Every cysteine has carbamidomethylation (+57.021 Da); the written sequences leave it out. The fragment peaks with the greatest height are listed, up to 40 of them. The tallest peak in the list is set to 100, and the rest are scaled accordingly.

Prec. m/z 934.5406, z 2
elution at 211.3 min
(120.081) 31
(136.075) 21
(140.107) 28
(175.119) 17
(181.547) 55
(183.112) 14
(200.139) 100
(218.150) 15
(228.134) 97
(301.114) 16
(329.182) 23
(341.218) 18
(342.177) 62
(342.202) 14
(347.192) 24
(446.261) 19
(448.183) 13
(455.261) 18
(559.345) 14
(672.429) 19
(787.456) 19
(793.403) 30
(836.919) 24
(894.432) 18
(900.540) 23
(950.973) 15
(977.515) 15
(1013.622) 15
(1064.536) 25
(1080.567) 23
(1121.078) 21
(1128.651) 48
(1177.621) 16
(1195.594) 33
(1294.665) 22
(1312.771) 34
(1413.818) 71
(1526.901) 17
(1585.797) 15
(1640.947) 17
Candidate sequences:
#1 NINITK[Propionyl]DLLDLLVEAK: fairly confident
Modified residues: propionylation on K6
Formula: C84H146N20O27
Calculated mass: 1867.0666 Da
Share of listed intensity explained: 60%
Bond coverage: 13 of 15
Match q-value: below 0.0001
Fragment assignments: 200.139 [a(2)], 228.134 [b(2)], 1413.818 [y(12)], 342.177 [b(3)], 1128.651 [y(10)], 1312.771 [y(11)], 347.192 [y(3)], 900.540 [y(8)], 329.182 [y(3)-H2O], 446.261 [y(4)], 787.456 [y(7)], 672.429 [y(6)], 341.218 [int. INI], 455.261 [b(4)], 1526.901 [y(13)], 1640.947 [y(14)], 218.150 [y(2)], 1013.622 [y(9)], 559.345 [y(5)], 342.202 [int. DLL]

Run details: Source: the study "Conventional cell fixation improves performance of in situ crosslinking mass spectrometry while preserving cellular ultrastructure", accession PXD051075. The study's record names Escherichia coli and Homo sapiens. The sample: strain: A549; material: cells; treatment: no fixation; dose: 1 mM labeling reagent; time: 30 min labeling; medium: Ham's F-12K with 10% FBS. Protease used: trypsin. Run on Orbitrap Eclipse, fragmented with HCD.